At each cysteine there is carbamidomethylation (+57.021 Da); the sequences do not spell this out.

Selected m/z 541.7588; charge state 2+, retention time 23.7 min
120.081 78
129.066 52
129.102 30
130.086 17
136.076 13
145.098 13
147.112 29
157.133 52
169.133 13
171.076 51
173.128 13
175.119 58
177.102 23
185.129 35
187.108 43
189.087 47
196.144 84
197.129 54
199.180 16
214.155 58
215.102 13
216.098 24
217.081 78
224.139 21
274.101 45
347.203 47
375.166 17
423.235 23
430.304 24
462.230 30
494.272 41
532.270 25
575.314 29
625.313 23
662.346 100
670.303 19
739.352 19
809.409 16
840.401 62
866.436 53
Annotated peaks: 175.119: y1 +R, 347.203: y3 +TA, 462.230: y4 +D, 575.314: y5 +L, 662.346: y6 +S, 809.409: y7 +F, 866.436: y8 +G, 217.081: b2 +TD, 274.101: b3 +G, 189.087: a2, 120.081: F immonium
Possible sequences:
1. TDGFSLDTAR, 0.99
Modified residues: none
Chemical formula: C45H71N13O18
Calculated monoisotopic mass: 1081.5040 Da
Intensity explained: 39%
Species: Salmo salar
Measured neutral mass: 1081.503 Da

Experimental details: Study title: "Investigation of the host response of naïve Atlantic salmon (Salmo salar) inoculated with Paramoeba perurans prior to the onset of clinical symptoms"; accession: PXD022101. Origin (species): Salmo salar. Recorded for this sample: material: blood serum. The digesting enzyme was trypsin. Acquired on Q Exactive with HCD.